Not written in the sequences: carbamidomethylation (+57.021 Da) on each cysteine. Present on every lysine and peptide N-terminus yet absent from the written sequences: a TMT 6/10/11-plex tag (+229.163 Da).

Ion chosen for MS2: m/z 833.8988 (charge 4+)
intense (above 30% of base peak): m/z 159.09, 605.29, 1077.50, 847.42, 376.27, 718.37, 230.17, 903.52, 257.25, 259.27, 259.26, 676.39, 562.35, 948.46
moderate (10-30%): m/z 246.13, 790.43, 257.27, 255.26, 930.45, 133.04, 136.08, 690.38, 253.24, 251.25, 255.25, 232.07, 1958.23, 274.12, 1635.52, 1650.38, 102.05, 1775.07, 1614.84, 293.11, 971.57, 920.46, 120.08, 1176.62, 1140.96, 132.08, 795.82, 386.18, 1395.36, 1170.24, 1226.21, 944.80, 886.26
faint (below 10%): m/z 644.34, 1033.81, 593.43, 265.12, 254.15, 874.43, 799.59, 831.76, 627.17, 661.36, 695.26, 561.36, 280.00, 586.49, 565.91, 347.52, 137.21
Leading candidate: NTCIETEWACLYEEQCILNNWK, 99%
Modified residues: only the fixed ones | Chemical formula: C140[13C]8H224N34[15N]2O45S3 | Theoretical neutral mass: 3331.5718 Da | Precursor error: -1.7 ppm | Matched intensity: 61% | Cleavages seen: 11 of 21 | Measured neutral mass: 3331.566 Da
Annotated peaks:
y1: 376.27
y2: 562.35
y3: 676.39
y4: 790.43
y5: 903.52
y7: 1176.62
b3: 605.29
b4: 718.37
b5: 847.42
b6: 948.46
b7: 1077.50
y8-NH3^2: 644.34
b6-H2O: 930.45
a4: 690.38
int AC: 232.07
int CI-CO: 246.13
int YE-CO: 265.12
int CI: 274.12
int YE: 293.11
imm(E): 102.05
imm(C(cam)): 133.04
imm(Y): 136.08
imm(W): 159.09
whole tag: 230.17

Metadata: Species: Mytilus galloprovincialis. Sample details: material: oocytes; multiplexed conditions: seawater control, DMSO 1.5 M, ethylene glycol 1.5 M, each cryoprotectant with flash freezing or monitored slow freezing; fraction: 5. The digest was prepared with trypsin. Tandem mass spectra were obtained on LTQ Orbitrap Elite.